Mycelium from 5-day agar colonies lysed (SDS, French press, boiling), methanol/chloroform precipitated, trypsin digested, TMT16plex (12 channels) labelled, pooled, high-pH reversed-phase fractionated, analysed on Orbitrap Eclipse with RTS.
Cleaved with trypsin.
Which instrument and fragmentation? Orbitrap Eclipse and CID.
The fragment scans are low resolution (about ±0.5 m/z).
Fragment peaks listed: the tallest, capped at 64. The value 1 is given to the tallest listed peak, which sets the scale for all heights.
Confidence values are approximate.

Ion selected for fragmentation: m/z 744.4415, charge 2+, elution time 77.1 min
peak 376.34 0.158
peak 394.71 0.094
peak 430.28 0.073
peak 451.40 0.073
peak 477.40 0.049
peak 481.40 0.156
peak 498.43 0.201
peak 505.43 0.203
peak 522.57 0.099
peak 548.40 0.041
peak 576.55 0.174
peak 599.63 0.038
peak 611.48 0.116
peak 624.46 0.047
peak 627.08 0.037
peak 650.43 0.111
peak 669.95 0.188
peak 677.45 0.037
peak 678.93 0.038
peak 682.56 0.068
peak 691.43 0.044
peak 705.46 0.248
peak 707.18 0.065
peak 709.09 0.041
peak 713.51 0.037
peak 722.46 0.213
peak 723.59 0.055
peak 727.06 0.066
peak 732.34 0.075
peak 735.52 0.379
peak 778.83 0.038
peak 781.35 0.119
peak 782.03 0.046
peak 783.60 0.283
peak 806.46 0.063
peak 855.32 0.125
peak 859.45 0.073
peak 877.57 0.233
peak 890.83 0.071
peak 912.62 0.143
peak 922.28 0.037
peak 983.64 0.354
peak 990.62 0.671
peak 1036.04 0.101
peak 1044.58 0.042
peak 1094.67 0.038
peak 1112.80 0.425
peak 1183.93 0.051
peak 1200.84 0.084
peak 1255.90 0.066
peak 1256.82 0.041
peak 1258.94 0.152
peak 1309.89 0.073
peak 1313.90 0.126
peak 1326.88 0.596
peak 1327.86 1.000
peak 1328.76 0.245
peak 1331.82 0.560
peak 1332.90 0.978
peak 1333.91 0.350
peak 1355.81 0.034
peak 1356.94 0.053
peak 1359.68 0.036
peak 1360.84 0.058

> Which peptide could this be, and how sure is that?
[TMTpro]-AEAETALPLLR - very strong, 99%

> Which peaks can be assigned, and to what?
376.34 → b1
477.40 → a2
481.40 → y4-NH3
498.43 → y4
505.43 → b2
548.40 → a3
576.55 → b3
611.48 → y5
677.45 → a4
682.56 → y6
705.46 → b4
735.52 → parent-H2O++
783.60 → y7
806.46 → b5
859.45 → b6-H2O
877.57 → b6
912.62 → y8
983.64 → y9
990.62 → b7
1094.67 → y10-H2O
1112.80 → y10
1200.84 → b9
1313.90 → b10

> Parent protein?
NYN domain-containing protein (DEJ46_29545, A0A5P2AX04), residues 48 to 58.

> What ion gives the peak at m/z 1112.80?
m/z 1112.80 is y10: the last 10 residues (EAETALPLLR), charge 1+.